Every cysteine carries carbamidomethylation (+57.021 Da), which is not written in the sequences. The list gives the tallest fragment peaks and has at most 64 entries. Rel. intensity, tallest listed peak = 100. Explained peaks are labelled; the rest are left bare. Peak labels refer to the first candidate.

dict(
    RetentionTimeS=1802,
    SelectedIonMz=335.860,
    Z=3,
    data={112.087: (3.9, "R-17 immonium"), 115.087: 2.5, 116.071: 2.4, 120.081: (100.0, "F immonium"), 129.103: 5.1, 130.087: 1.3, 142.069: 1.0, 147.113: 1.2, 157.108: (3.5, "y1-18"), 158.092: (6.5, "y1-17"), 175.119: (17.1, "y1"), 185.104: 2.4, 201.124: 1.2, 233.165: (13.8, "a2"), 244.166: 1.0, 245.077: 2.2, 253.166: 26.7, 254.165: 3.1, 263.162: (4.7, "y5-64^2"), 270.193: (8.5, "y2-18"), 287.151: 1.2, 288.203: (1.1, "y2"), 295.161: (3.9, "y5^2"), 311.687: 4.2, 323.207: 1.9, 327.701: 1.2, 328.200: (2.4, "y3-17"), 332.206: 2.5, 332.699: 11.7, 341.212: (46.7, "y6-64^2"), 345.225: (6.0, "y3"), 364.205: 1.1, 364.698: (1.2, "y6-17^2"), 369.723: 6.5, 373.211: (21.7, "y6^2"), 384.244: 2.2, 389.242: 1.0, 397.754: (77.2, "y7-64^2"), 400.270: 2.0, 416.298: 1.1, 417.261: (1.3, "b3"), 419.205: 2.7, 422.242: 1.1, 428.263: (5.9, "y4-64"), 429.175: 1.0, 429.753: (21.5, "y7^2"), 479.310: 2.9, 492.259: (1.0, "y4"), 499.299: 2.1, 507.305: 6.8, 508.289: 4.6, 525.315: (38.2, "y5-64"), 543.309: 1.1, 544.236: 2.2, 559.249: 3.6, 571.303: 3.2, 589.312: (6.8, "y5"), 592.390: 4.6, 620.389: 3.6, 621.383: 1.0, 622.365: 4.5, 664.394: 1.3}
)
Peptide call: FIRPM[Oxidation]GLR
Estimated confidence: almost certain
Formula: C45H76N14O10S | Calculated mass: 1004.5590 Da | Share of listed intensity explained: 75% | Bond coverage: 7 of 7 | Species: Homo sapiens

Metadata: Taxon: Homo sapiens. The protease used was trypsin. Tandem mass spectra were obtained by HCD.